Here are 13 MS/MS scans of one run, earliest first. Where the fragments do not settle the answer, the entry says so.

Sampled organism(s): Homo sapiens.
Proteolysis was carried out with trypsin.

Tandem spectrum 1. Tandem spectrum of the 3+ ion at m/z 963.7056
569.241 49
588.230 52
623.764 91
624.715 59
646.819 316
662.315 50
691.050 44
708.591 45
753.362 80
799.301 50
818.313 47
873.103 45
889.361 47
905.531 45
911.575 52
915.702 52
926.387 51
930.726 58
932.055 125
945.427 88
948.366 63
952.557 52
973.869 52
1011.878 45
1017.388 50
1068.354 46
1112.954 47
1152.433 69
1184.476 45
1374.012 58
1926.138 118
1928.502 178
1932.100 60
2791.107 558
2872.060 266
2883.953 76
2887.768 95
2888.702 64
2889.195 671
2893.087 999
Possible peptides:
* GSGGGQGSNGQGSSSHSSGGNQC(+57.02)SGEGQGS(+79.97)R (doubtful, 30%)
* GSGGGQGSNGQGSSSHSSGGNQC(+57.02)S(+79.97)GEGQGSR (doubtful, 25%)
The doubt is over which residue is modified.
Fragment ions (best match): 588.230 is b8, 926.387 is b12-H2O

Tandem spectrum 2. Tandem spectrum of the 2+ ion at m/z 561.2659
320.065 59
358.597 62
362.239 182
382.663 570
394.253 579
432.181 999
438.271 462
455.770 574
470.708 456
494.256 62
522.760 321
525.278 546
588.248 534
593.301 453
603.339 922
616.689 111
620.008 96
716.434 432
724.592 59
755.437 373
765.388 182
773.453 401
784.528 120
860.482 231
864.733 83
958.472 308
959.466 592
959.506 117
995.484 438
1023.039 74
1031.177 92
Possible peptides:
* YSGLTAS(+79.97)SKK (tentative, 60%)
* YSGLT(+79.97)ASSKK (doubtful, 30%)
The doubt is over which residue is modified.
From protein: Uncharacterized protein KIAA1143 (KIAA1143, Q96AT1)
Protein's organism: Homo sapiens
Fragment ions (best match): 362.239 is y3, 593.301 is b6, 603.339 is y6-H3PO4, 716.434 is y7-H3PO4, 773.453 is y8-H3PO4, 860.482 is y9-H3PO4, 958.472 is y9

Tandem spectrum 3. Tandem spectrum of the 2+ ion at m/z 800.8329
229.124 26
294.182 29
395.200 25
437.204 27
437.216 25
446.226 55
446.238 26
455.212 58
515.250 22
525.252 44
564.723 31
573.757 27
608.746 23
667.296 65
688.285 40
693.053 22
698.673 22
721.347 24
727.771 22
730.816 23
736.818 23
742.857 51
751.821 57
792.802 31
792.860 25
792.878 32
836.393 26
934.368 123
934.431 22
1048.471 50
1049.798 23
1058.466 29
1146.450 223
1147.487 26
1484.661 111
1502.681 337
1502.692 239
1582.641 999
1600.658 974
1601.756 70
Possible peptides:
* EPLDPDPSHS(+79.97)PSDK (leaning, 80%)
* EPLDPDPS(+79.97)HSPSDK (doubtful, 5%)
The doubt is over which residue is modified.
From protein: Torsin-1A-interacting protein 2 (TOR1AIP2, Q8NFQ8)
Protein's organism: Homo sapiens
Fragment ions (best match): 437.204 is b4-H2O, 446.226 is y4, 455.212 is b4, 515.250 is y5-H3PO4, 564.723 is y10-H2O 2+, 667.296 is b6, 727.771 is b13 2+, 836.393 is y8-H3PO4, 934.368 is y8, 1048.471 is y10-H3PO4, 1146.450 is y10, 1600.658 is parent

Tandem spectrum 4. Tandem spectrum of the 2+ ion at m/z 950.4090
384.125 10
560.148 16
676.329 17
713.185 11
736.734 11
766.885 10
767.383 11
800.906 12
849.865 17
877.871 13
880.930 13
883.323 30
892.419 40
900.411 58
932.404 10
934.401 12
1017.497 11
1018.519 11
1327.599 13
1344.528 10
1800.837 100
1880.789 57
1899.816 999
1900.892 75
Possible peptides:
* NSS(+79.97)PSDSKPPFSQGQEK (doubtful, 30%)
* NSSPSDS(+79.97)KPPFSQGQEK (doubtful, 20%)
* NSSPS(+79.97)DSKPPFSQGQEK (doubtful, 5%)
The doubt is over which residue is modified.
Fragment ions (best match): 676.329 is y6, 849.865 is y15 2+, 883.323 is b8, 1017.497 is y9, 1899.816 is parent

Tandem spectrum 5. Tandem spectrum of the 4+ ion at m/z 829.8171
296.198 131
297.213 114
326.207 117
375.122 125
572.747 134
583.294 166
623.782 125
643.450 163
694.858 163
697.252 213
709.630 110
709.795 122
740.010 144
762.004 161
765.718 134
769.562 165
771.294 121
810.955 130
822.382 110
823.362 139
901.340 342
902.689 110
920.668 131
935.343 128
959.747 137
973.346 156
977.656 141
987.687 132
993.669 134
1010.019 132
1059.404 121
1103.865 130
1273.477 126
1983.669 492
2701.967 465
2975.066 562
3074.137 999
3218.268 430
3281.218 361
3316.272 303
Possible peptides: no confident match

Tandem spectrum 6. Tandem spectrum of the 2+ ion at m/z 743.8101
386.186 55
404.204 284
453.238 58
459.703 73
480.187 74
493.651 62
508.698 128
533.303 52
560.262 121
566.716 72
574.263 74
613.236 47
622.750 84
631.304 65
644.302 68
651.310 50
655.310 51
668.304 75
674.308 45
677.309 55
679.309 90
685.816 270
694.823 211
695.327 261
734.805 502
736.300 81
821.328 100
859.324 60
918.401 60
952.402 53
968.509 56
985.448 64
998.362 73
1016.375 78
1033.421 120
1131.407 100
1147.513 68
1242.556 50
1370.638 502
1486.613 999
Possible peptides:
* ELLDS(+79.97)DSDKPC(+57.02)K (tentative, 60%)
* ELLDSDS(+79.97)DKPC(+57.02)K (doubtful, 25%)
The doubt is over which residue is modified.
From protein: Nucleosome-remodeling factor subunit BPTF (BPTF, Q12830)
Protein's organism: Homo sapiens
Fragment ions (best match): 386.186 is y3-H2O, 404.204 is y3, 453.238 is b4-H2O, 459.703 is y8-H3PO4 2+, 508.698 is y8 2+, 622.750 is y10 2+, 694.823 is parent-H3PO4 2+, 695.327 is parent-H3PO4 2+ M+1, 734.805 is parent-H2O 2+, 918.401 is y8-H3PO4, 985.448 is b9-H3PO4, 998.362 is y8-H2O, 1016.375 is y8, 1033.421 is y9-H3PO4, 1131.407 is y9, 1486.613 is parent

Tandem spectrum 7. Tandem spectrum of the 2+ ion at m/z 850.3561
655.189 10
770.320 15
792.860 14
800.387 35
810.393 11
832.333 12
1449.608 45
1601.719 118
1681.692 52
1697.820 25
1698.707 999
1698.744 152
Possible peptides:
* YSPTS(+79.97)PKYSPTS(+79.97)PK (doubtful, 10%)
* YSPTS(+79.97)PKYS(+79.97)PTSPK (doubtful, 10%)
* YSPTSPKYS(+79.97)PTS(+79.97)PK (doubtful, 10%)
The doubt is over which residue is modified.
Fragment ions (best match): 1449.608 is y12

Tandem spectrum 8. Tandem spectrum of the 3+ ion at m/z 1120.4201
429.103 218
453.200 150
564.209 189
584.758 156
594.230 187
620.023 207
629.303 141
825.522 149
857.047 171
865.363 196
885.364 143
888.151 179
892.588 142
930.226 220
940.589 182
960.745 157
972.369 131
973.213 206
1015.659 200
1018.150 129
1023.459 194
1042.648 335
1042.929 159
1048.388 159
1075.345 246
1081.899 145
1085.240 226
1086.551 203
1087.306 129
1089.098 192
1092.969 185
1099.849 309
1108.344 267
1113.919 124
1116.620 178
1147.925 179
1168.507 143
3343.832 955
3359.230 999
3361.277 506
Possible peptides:
* SSSGNENDEQDSDNANMS(+79.97)TQSPVSSEEYDR (doubtful, 30%)
* SSSGNENDEQDSDNANMST(+79.97)QSPVSSEEYDR (doubtful, 15%)
The doubt is over which residue is modified.
Fragment ions (best match): 584.758 is y10 2+, 885.364 is y7, 1048.388 is b10, 1147.925 is y20-NH3 2+, 1168.507 is y10, 3359.230 is parent

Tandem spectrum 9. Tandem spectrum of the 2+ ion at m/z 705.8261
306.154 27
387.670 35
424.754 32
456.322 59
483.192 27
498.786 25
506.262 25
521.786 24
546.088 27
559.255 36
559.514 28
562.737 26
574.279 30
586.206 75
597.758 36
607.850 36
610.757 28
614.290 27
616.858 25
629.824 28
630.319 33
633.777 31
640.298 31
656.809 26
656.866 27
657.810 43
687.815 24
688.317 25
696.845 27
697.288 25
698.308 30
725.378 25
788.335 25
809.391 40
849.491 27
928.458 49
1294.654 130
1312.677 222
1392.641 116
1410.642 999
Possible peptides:
* LSTT(+79.97)PAHS(+79.97)PVLK (tentative, 45%)
* LS(+79.97)TTPAHS(+79.97)PVLK (doubtful, 35%)
* LST(+79.97)TPAHS(+79.97)PVLK (doubtful, 5%)
The doubt is over which residue is modified.
From protein: Angiomotin-like protein 1 (AMOTL1, Q8IY63)
Protein's organism: Homo sapiens
Fragment ions (best match): 456.322 is y4, 483.192 is b4, 506.262 is y9-H3PO4 2+, 788.335 is b7, 928.458 is y8, 1410.642 is parent

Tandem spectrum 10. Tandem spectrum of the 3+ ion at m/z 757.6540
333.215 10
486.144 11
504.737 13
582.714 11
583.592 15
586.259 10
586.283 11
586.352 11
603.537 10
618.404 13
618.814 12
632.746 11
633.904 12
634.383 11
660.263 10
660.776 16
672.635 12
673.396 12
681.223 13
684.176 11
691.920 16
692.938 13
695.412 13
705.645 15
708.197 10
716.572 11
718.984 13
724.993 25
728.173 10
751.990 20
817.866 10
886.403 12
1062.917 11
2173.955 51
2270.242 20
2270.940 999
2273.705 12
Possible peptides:
* C(+57.02)PQDQS(+79.97)PDRVGTEMEQVSK (tentative, 60%)
Fragment ions: 333.215 is y3, 504.737 is y9 2+, 582.714 is b9 2+, 724.993 is parent-H3PO4 3+, 751.990 is parent-NH3 3+, 1062.917 is b18 2+, 2270.940 is parent

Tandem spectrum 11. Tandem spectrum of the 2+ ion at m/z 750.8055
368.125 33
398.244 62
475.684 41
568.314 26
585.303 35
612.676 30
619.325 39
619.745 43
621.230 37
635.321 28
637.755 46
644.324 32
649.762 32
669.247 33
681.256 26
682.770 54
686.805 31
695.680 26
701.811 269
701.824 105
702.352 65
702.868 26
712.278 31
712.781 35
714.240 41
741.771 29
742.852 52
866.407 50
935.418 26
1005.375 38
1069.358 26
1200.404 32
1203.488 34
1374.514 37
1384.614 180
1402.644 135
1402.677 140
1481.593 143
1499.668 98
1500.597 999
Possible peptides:
* HC(+57.02)GLS(+79.97)LSST(+79.97)PPGK (tentative, 50%)
* HC(+57.02)GLS(+79.97)LSS(+79.97)TPPGK (doubtful, 30%)
* HC(+57.02)GLS(+79.97)LS(+79.97)STPPGK (doubtful, 10%)
* HC(+57.02)GLSLS(+79.97)ST(+79.97)PPGK (doubtful, 5%)
The doubt is over which residue is modified.
From protein: Centromere protein U (CENPU, Q71F23)
Protein's organism: Homo sapiens
Fragment ions (best match): 398.244 is y4, 568.314 is y6-H3PO4, 701.811 is parent-H3PO4 2+, 866.407 is y8, 935.418 is y9-H3PO4, 1005.375 is b9-H3PO4, 1200.404 is b10, 1203.488 is y11, 1500.597 is parent

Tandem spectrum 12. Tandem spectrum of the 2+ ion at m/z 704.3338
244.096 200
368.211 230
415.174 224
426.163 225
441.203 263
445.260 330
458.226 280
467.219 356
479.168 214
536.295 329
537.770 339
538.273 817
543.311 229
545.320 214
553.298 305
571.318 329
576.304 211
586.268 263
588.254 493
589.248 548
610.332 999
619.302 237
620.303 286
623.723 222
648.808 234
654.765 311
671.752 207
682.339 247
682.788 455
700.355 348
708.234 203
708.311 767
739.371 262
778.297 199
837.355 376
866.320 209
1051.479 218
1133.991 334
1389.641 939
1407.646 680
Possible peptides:
* QDITLEPS(+79.97)PTAR (leaning, 65%)
* QDITLEPSPT(+79.97)AR (doubtful, 25%)
The doubt is over which residue is modified.
From protein: Methyl-CpG-binding domain protein 6 (MBD6, Q96DN6)
Protein's organism: Homo sapiens
Fragment ions (best match): 244.096 is b2, 441.203 is b4-NH3, 458.226 is b4, 467.219 is y8-NH3 2+, 553.298 is b5-H2O, 571.318 is b5, 610.332 is y6-H3PO4, 682.339 is b6-H2O, 700.355 is b6, 708.311 is y6, 739.371 is y7-H3PO4, 837.355 is y7, 1051.479 is y9

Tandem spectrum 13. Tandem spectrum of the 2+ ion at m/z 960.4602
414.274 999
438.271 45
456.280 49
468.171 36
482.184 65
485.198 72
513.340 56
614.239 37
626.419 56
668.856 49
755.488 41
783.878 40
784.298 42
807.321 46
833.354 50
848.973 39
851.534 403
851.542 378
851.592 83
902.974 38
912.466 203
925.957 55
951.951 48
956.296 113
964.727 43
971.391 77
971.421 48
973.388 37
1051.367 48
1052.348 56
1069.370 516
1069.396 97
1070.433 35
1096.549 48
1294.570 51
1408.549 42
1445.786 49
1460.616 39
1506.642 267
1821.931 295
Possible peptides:
* ATNES(+79.97)EDEIPQLVPIGK (leaning, 80%)
* AT(+79.97)NESEDEIPQLVPIGK (doubtful, 5%)
The doubt is over which residue is modified.
From protein: Ribosomal L1 domain-containing protein 1 (RSL1D1, O76021)
Protein's organism: Homo sapiens
Fragment ions (best match): 414.274 is y4, 438.271 is int(PQLV), 485.198 is b5-H3PO4, 513.340 is y5, 614.239 is b6-H3PO4, 626.419 is y6, 851.534 is y8, 951.951 is parent-NH3 2+, 956.296 is b8, 971.391 is b9-H3PO4, 1051.367 is b9-H2O, 1052.348 is b9-NH3, 1069.370 is b9, 1506.642 is b13